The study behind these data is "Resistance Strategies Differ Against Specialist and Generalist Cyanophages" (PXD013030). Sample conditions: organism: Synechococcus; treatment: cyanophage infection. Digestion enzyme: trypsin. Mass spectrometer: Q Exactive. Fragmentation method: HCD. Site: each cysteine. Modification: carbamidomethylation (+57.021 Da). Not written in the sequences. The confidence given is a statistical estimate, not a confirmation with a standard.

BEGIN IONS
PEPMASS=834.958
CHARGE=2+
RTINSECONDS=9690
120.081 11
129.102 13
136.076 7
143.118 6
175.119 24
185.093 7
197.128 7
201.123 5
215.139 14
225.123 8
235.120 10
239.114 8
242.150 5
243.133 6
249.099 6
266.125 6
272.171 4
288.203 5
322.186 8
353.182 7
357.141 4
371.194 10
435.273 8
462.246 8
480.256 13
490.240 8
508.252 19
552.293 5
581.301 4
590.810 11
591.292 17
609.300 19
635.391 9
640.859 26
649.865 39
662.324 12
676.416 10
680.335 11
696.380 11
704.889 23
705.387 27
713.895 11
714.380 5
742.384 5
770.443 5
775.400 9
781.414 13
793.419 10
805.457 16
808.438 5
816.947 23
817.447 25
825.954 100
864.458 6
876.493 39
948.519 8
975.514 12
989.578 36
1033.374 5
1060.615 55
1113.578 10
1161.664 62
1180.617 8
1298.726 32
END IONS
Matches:
  EIQHTALAEKLLM[Oxidation]R, probability 0.99
Modified residues: oxidation on M13 | Formula: C72H125N21O22S | Explained intensity: 73% | Backbone bonds with an ion: 10 of 13 | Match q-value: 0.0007
Fragment annotation:
p-H2O++ 825.954
y10 1161.664
y9 1060.615
y11++ 649.865
y7 876.493
y8 989.578
y11 1298.726
y12-NH3++ 705.387
y11-H2O++ 640.859
y1 175.119
y12-H2O++ 704.889
b4 508.252
b5 609.300
b5-H2O 591.292
y6 805.457
a2 215.139
a4 480.256
b6-H2O 662.324
b6 680.335
y12++ 713.895
y5 676.416
b7 793.419
b3 371.194
b7-H2O 775.400
b4-H2O 490.240
HT internal 239.114
b2-H2O 225.123
b3-H2O 353.182
QH internal 266.125
b8 864.458
b2 243.133
IQ internal 242.150
b10-H2O++ 552.293
y13++ 770.443
a5 581.301